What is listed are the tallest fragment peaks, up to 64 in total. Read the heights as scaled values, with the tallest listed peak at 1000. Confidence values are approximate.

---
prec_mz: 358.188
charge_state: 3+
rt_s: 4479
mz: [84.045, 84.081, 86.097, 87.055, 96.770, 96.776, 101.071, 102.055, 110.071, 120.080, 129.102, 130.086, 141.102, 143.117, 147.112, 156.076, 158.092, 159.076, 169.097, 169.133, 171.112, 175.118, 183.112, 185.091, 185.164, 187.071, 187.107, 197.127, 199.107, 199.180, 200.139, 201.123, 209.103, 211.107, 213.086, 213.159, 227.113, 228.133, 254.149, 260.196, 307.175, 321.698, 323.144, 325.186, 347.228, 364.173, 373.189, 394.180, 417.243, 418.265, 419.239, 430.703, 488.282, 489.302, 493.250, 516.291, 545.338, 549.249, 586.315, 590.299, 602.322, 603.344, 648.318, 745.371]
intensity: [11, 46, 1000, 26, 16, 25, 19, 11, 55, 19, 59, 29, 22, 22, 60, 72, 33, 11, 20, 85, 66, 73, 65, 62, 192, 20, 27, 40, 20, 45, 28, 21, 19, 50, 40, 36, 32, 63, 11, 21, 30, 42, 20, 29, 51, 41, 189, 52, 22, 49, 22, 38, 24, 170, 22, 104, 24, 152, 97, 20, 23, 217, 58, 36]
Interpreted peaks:
mz,ion
156.08,y1
227.11,y2
364.17,y3
549.25,y5
648.32,y6
745.37,y7
373.19,y7^2
430.70,y8^2
213.16,b2
209.10,y2-18
185.16,a2
169.13,int(PV-28)
185.09,int(DP-28)
197.13,int(PV)
213.09,int(DP)
254.15,int(PVG)
323.14,int(GQH)
394.18,int(GQHA)
590.30,int(PVGQHA)
84.05,imm. Q-17
86.10,imm. L/I
101.07,imm. Q
110.07,imm. H
Interpretation: LVDPVGQHAH [99%]
Modifications: none; Molecular formula: C47H73N15O14; Bonds covered: 7 of 9; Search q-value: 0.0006; Precursor neutral mass: 1071.542 Da; Cleavage: one end was not made by the enzyme; Order not fixed by the main ion series: L1-V2, G6-Q7

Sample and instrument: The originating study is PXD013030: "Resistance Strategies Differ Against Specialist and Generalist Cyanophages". Sample details: organism: Synechococcus; treatment: cyanophage infection. The enzyme used for digestion was trypsin. Instrument: Q Exactive (fragmentation by HCD).